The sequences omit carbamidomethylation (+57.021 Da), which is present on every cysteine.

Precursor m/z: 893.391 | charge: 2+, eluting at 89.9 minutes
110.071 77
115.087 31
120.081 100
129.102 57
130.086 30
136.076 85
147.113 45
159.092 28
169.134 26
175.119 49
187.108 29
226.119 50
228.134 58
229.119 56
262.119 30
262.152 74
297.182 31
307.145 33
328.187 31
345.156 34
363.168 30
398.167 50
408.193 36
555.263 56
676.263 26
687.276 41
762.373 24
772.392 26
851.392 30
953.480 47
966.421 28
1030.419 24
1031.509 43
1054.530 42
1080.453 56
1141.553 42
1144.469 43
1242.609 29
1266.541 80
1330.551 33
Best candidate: LDVQWNDLDYM(ox)DSR
Certainty: 99%
Modified residues: oxidation on M11
Chemical formula: C76H112N20O28S
Monoisotopic mass: 1784.7676 Da
Matched intensity: 35%
Backbone bonds with an ion: 8 of 13
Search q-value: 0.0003
Protein match: Lysosomal alpha-glucosidase (GAA, P10253)
Location: 398-411
Protein's organism: Homo sapiens
Observed mass: 1784.767 Da
Identified fragments: 136.076 = immonium Y; 1266.541 = y10-CH4SO; 262.152 = y2; 229.119 = b2; 175.119 = y1; 1144.469 = y9; 687.276 = y5; 1330.551 = y10; 328.187 = b3; 851.392 = y7-CH4SO; 966.421 = y8-CH4SO; 159.092 = immonium W; 1030.419 = y8

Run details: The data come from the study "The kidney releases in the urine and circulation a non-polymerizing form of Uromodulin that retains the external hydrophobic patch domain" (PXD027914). The sample was obtained from Homo sapiens. Recorded for this sample: material: urine; method: Orbitrap Exploris 480, FAIMS 3 compensation voltages, 180 min gradient. Proteolytic enzyme: trypsin. Acquired with HCD fragmentation.